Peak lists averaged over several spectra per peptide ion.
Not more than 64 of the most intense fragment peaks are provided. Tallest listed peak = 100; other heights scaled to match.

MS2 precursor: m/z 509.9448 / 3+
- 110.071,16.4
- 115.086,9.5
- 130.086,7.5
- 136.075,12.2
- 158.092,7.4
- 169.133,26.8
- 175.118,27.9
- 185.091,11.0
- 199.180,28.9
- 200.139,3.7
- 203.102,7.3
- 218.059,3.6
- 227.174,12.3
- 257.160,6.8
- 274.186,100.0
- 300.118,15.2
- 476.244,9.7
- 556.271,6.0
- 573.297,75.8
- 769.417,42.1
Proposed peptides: {"LLTTCNIPVPSDVR": "probable, 90%"}
Modified residues: none | Formula: C66H114N18O21S | Calculated monoisotopic mass: 1526.8127 Da | Explained intensity: 82% | Backbone bonds with an ion: 6 of 13 | Species: Escherichia coli | Order not shown by the fragments: T3-I7, P8-V9, S11-D12
Peak assignments:
y2 274.19
y5 573.30
y7 769.42
a2 199.18
y1 175.12
PSD internal 300.12
b2 227.17
PS internal 185.09
y4 476.24
y1-NH3 158.09
TT internal 203.10
y2-NH3 257.16
y5-NH3 556.27
CN internal 218.06

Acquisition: Sample organism: Escherichia coli. MS2 fragmentation method: HCD.